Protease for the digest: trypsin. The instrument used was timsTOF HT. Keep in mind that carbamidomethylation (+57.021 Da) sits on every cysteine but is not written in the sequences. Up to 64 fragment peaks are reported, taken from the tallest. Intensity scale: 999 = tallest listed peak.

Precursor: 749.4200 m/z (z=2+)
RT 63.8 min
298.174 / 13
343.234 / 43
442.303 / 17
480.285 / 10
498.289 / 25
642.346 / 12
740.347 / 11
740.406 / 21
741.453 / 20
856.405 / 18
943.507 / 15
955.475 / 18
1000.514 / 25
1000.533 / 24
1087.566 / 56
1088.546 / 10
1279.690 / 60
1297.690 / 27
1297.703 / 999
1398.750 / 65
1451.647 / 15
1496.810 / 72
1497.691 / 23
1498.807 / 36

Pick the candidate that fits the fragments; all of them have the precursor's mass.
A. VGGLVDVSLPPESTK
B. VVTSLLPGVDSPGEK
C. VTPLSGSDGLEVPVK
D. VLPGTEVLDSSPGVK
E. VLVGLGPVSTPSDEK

The answer is VTPLSGSDGLEVPVK, option C.

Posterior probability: 90%
Peak annotations:
b3 298.174
y3 343.234
y4 442.303
b5-H2O 480.285
b5 498.289
b7 642.346
precursor-H2O++ 740.406
y7 741.453
y9 943.507
y10 1000.533
y11 1087.566
y13-H2O 1279.690
y13 1297.703
y14 1398.750